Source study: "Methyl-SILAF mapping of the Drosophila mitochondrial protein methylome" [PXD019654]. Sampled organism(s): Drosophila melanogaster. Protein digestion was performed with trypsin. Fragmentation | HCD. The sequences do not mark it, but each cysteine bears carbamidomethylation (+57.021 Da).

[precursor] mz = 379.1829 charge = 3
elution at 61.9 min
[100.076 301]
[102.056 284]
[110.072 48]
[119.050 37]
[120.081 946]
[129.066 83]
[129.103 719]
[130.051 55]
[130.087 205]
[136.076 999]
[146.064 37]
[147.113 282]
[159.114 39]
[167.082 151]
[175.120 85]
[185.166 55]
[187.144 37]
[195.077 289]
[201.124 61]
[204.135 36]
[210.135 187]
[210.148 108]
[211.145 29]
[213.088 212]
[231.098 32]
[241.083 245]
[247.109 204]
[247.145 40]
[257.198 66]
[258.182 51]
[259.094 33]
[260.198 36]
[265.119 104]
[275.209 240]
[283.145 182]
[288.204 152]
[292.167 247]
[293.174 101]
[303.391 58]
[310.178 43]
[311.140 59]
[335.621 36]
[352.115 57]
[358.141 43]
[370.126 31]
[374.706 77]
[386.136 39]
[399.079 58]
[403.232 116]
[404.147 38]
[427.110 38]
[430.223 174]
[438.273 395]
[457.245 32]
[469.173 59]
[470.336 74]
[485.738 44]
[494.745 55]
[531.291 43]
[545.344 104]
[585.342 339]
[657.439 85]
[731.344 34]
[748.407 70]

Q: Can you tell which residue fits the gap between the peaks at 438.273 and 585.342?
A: The residue matching the gap of 147.069 is phenylalanine (F), residue mass 147.068.

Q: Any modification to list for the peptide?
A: No.

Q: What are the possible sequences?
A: EEEYFYKK - 99%

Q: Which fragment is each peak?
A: 147.113 y1 | 275.209 y2 | 438.273 y3 | 585.342 y4 | 293.174 y4^2 | 748.407 y5 | 374.706 y5^2 | 259.094 b2 | 129.103 y1-H2O | 130.087 y1-NH3 | 257.198 y2-H2O | 258.182 y2-NH3 | 430.223 y6-H2O^2 | 494.745 y7-H2O^2 | 241.083 b2-H2O | 370.126 b3-H2O | 102.056 a1 | 231.098 a2 | 283.145 int(YF-CO) | 292.167 int(YK) | 311.140 int(YF) | 120.081 Imm-F | 136.076 Imm-Y

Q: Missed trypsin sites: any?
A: Cleavage was missed after K7, for a total of 1.